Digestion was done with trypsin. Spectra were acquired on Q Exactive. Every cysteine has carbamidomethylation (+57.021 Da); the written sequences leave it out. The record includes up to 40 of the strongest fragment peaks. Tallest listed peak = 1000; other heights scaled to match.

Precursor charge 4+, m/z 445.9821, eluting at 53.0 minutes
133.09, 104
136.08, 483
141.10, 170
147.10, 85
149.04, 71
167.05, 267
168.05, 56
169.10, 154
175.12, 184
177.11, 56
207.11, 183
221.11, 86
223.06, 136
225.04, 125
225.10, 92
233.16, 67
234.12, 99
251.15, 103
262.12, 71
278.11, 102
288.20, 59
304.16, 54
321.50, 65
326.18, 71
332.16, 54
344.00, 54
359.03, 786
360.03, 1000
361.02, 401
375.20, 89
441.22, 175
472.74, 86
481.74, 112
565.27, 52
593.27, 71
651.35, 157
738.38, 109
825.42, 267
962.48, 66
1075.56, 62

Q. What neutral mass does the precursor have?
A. From (m/z − 1.00728) × 4 we get 1779.899 Da.

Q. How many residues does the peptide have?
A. 15 residues in total.

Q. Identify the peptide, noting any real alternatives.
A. PAYNFILHSSPLHER
Probability correct: 99%

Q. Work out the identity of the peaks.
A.
Imm-Y: 136.08
a2: 141.10
b2: 169.10
y1: 175.12
y3²⁺: 221.11
y2: 304.16
y8³⁺: 321.50
y5²⁺: 326.18
b3: 332.16
internal NFI: 375.20
y3: 441.22
y8-H2O²⁺: 472.74
y8²⁺: 481.74
a5: 565.27
b5: 593.27
y5: 651.35
y7: 825.42
y8: 962.48
y9: 1075.56